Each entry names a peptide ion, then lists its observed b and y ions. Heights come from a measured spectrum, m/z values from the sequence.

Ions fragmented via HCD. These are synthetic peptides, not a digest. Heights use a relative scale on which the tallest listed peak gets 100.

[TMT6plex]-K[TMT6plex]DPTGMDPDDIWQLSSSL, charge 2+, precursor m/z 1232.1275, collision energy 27
219.1339: 2.0 = y2
306.1660: 2.0 = y3
506.2820: 6.0 = y5
587.4281: 9.0 = b1
634.3406: 10.0 = y6
702.4550: 60.0 = b2
708.3657: 16.0 = b9^2
765.8792: 40.0 = b10^2
820.4199: 12.0 = y7
822.4212: 28.0 = b11^2
900.5555: 7.0 = b4
915.4608: 28.0 = b12^2
933.5040: 3.0 = y8
957.5770: 2.0 = b5
979.4901: 100.0 = b13^2
1036.0321: 78.0 = b14^2
1048.5310: 2.0 = y9
1079.5482: 36.0 = b15^2
1088.6174: 9.0 = b6
1123.0642: 17.0 = b16^2
1166.5802: 19.0 = b17^2
1203.6444: 78.0 = b7
1260.6107: 27.0 = y11
1415.7241: 6.0 = b9
1530.7510: 6.0 = b10
1643.8351: 4.0 = b11
1761.8000: 2.0 = y16
1829.9144: 3.0 = b12

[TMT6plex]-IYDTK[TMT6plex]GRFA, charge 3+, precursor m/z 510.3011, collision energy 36
237.1234: 21.0 = y2
343.2543: 24.0 = b1
393.2245: 3.0 = y3
404.2556: 2.0 = y5^2
450.2459: 6.0 = y4
454.7794: 100.0 = y6^2
506.3176: 14.0 = b2
512.2928: 5.0 = y7^2
540.3287: 24.0 = b5^2
568.8394: 19.0 = b6^2
593.8245: 25.0 = y8^2
621.3445: 70.0 = b3
722.3922: 2.0 = b4

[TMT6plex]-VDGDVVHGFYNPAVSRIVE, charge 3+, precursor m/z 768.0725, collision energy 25
148.0604: 2.0 = y1
247.1288: 2.0 = y2
329.2386: 1.0 = b1
435.7558: 5.0 = y8^2
444.2656: 6.0 = b2
476.2585: 65.0 = b7^2
492.7773: 1.0 = y9^2
504.7692: 66.0 = b8^2
516.3140: 2.0 = y4
578.3034: 58.0 = b9^2
603.3461: 11.0 = y5
616.3140: 21.0 = b4
659.8351: 47.0 = b10^2
676.3539: 2.0 = y12^2
702.4145: 6.0 = y6
715.3824: 15.0 = b5
716.8566: 100.0 = b11^2
744.8834: 51.0 = y13^2
765.3829: 4.0 = b12^2
773.4516: 4.0 = y7
794.4175: 3.0 = y14^2
800.9015: 7.0 = b13^2
814.4508: 45.0 = b6
843.9517: 11.0 = y15^2
850.4357: 7.0 = b14^2
870.5043: 41.0 = y8
929.9760: 3.0 = y17^2
951.5097: 3.0 = b7
984.5472: 17.0 = y9
1028.5443: 1.0 = b17^2
1147.6106: 12.0 = y10
1294.6790: 5.0 = y11
1351.7004: 10.0 = y12

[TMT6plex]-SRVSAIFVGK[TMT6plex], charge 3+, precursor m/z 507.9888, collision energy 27
237.1553: 5.0 = b2^2
266.6864: 10.0 = y3^2
330.2055: 5.0 = b4^2
340.2206: 5.0 = y4^2
365.7241: 11.0 = b5^2
376.2757: 10.0 = y1
422.2661: 31.0 = b6^2
433.2972: 100.0 = y2
495.8003: 76.0 = b7^2
532.3656: 52.0 = y3
545.3345: 61.0 = b8^2
573.8453: 5.0 = b9^2
679.4340: 23.0 = y4
730.4409: 2.0 = b5
792.5181: 4.0 = y5
843.5250: 7.0 = b6
863.5552: 2.0 = y6
990.5934: 5.0 = b7

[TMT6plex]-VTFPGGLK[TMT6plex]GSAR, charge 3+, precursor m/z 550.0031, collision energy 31
175.1190: 42.0 = y1
246.1561: 3.0 = y2
329.2386: 32.0 = b1
374.2374: 5.0 = y5^2
390.2096: 8.0 = y4
430.2863: 19.0 = b2
536.3273: 66.0 = y9^2
577.3547: 41.0 = b3
609.8615: 24.0 = y10^2
629.8998: 37.0 = b8^2
658.4105: 8.0 = b9^2
660.3853: 100.0 = y11^2
701.9266: 28.0 = b10^2
731.4290: 9.0 = b5
737.4451: 56.0 = b11^2
788.4504: 18.0 = b6
901.5345: 4.0 = b7
1071.6472: 19.0 = y9

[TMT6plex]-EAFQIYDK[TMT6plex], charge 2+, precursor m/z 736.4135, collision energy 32
359.2128: 47.0 = b1
376.2757: 100.0 = y1
430.2499: 40.0 = b2
491.3027: 21.0 = y2
577.3184: 33.0 = b3
654.3660: 44.0 = y3
705.3769: 59.0 = b4
767.4501: 26.0 = y4
818.4610: 34.0 = b5
895.5087: 16.0 = y5
981.5243: 11.0 = b6
1042.5770: 17.0 = y6
1096.5513: 38.0 = b7
1113.6141: 19.0 = y7

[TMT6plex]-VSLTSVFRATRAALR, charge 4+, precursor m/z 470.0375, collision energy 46
175.1190: 70.0 = y1
288.2030: 8.0 = y2
293.6928: 2.0 = y5^2
329.2386: 42.0 = b1
344.2166: 2.0 = y6^2
359.2401: 7.0 = y3
379.7352: 7.0 = y7^2
416.2707: 100.0 = b2
416.5826: 2.0 = y11^3
430.2773: 21.0 = y4
450.2651: 2.0 = y12^3
483.2909: 5.0 = b11^3
516.9705: 4.0 = y14^3
529.3547: 32.0 = b3
531.3199: 5.0 = y9^2
560.3398: 3.0 = b8^2
586.3784: 6.0 = y5
624.3702: 4.0 = y11^2
630.4024: 10.0 = b4
674.8940: 4.0 = y12^2
717.4344: 8.0 = b5
731.4361: 2.0 = y13^2
774.9521: 5.0 = y14^2

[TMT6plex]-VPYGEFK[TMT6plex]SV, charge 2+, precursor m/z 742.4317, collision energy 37
329.2386: 100.0 = b1
426.2914: 4.0 = b2
562.3762: 16.0 = y3
578.3160: 8.0 = y8^2
589.3547: 3.0 = b3
640.3762: 4.0 = b7^2
646.3762: 2.0 = b4
683.8922: 5.0 = b8^2
709.4446: 19.0 = y4
775.4188: 4.0 = b5
838.4872: 4.0 = y5
895.5087: 24.0 = y6
922.4872: 3.0 = b6
1058.5720: 10.0 = y7
1155.6248: 97.0 = y8

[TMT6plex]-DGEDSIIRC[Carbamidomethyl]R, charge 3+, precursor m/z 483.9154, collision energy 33
175.1190: 5.0 = y1
302.6710: 2.0 = y4^2
335.1496: 4.0 = y2
345.1971: 4.0 = b1
359.2130: 2.0 = y5^2
402.2186: 3.0 = b2
402.7291: 100.0 = y6^2
460.2426: 15.0 = y7^2
491.2507: 1.0 = y3
531.2612: 12.0 = b3
553.2746: 17.0 = y9^2
558.2983: 4.0 = b8^2
604.3348: 2.0 = y4
638.3137: 6.0 = b9^2
646.2881: 51.0 = b4
733.3202: 15.0 = b5
846.4042: 4.0 = b6

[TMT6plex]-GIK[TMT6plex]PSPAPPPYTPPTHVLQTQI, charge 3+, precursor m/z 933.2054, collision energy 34
260.1605: 3.0 = y2
287.1917: 2.0 = b1
361.2082: 5.0 = y3
379.2704: 11.0 = b3^2
400.2757: 4.0 = b2
427.7968: 2.0 = b4^2
471.3128: 31.0 = b5^2
519.8392: 2.0 = b6^2
555.3578: 100.0 = b7^2
603.8842: 25.0 = b8^2
652.4105: 5.0 = b9^2
700.9370: 2.0 = b10^2
701.4192: 2.0 = y6
757.5336: 23.0 = b3
782.4686: 11.0 = b11^2
796.4276: 4.0 = y14^2
832.9924: 29.0 = b12^2
838.4781: 2.0 = y7
844.9540: 6.0 = y15^2
941.6184: 11.0 = b5
980.5690: 4.0 = b15^2
1036.5786: 2.0 = y9
1049.0985: 3.0 = b16^2
1109.7083: 78.0 = b7
1133.6313: 22.0 = y10
1206.7611: 3.0 = b8
1234.6790: 4.0 = y11
1397.7423: 3.0 = y12
1494.7952: 10.0 = y13
1591.8479: 13.0 = y14
1664.9775: 5.0 = b12
1688.9006: 6.0 = y15

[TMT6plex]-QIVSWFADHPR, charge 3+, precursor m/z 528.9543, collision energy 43
120.0811: 47.0 = imm. F
175.1190: 30.0 = y1
205.1190: 3.0 = y3^2
272.1717: 32.0 = y2
298.1510: 1.0 = y5^2
358.2288: 100.0 = b1
409.2306: 47.0 = y3
471.3128: 68.0 = b2
524.2576: 5.0 = y4
570.3813: 35.0 = b3
595.2947: 16.0 = y5
657.4133: 28.0 = b4
742.3631: 12.0 = y6
843.4926: 1.0 = b5
928.4424: 2.0 = y7
1015.4744: 3.0 = y8

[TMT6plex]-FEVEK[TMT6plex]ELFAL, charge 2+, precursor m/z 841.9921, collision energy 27
350.2074: 1.0 = y3
377.2386: 8.0 = b1
506.2812: 12.0 = b2
546.3287: 7.0 = b5^2
605.3496: 5.0 = b3
610.8500: 26.0 = b6^2
667.3920: 59.0 = b7^2
734.3922: 8.0 = b4
740.9262: 100.0 = b8^2
776.4448: 99.0 = b9^2
949.5920: 6.0 = y6
1078.6345: 4.0 = y7
1177.7030: 6.0 = y8
1306.7456: 5.0 = y9

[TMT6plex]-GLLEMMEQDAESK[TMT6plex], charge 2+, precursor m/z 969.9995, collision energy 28
287.1917: 11.0 = b1
376.2757: 23.0 = y1
400.2757: 29.0 = b2
463.3078: 62.0 = y2
513.3598: 40.0 = b3
592.3503: 16.0 = y3
642.4024: 53.0 = b4
663.3875: 100.0 = y4
773.4429: 35.0 = b5
778.4144: 22.0 = y5
904.4833: 26.0 = b6
906.4730: 30.0 = y6
1033.5260: 32.0 = b7
1035.5156: 30.0 = y7
1161.5845: 11.0 = b8
1166.5560: 26.0 = y8
1276.6115: 65.0 = b9
1297.5966: 29.0 = y9
1347.6486: 8.0 = b10
1426.6392: 21.0 = y10
1476.6912: 20.0 = b11
1539.7233: 9.0 = y11
1563.7233: 6.0 = b12